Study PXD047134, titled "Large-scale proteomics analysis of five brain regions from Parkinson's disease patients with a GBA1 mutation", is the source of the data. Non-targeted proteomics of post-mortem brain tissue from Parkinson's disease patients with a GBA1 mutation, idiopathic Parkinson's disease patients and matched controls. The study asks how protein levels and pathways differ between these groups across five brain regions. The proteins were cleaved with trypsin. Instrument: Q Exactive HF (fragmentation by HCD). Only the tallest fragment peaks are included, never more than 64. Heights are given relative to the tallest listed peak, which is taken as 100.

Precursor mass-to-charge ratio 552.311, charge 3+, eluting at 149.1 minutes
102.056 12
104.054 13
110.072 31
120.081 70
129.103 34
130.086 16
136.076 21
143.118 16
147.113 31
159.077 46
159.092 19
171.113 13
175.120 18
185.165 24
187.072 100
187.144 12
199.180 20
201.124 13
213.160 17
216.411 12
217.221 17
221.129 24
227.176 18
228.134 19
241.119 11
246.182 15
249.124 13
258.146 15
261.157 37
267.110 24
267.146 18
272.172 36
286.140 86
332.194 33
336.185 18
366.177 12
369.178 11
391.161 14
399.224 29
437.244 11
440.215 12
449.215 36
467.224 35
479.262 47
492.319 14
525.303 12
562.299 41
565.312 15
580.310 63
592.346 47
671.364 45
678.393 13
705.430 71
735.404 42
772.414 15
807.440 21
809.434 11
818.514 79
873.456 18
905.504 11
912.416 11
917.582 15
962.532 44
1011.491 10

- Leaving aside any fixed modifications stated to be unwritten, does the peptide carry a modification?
  Nope.

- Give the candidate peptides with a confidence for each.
  HEVTILGGLNEFVVK
How sure: 0.99

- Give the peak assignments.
  147.113 is y1, 246.182 is y2, 492.319 is y4, 735.404 is y6, 905.504 is y8, 962.532 is y9, 267.110 is b2, 366.177 is b3, 467.224 is b4, 580.310 is b5, 807.440 is b8, 129.103 is y1-18, 130.086 is y1-17, 449.215 is b4-18, 562.299 is b5-18, 228.134 is internal-LGG, 391.161 is internal-NEF, 102.056 is immonium E, 110.072 is immonium H, 120.081 is immonium F
Further peaks fit a co-eluting peptide: DAVLLLFANK [z=2] - 187.072 is b2, 261.157 is y2, 286.140 is b3, 332.194 is y3, 399.224 is b4, 479.262 is y4, 592.346 is y5, 705.430 is y6, 818.514 is y7, 917.582 is y8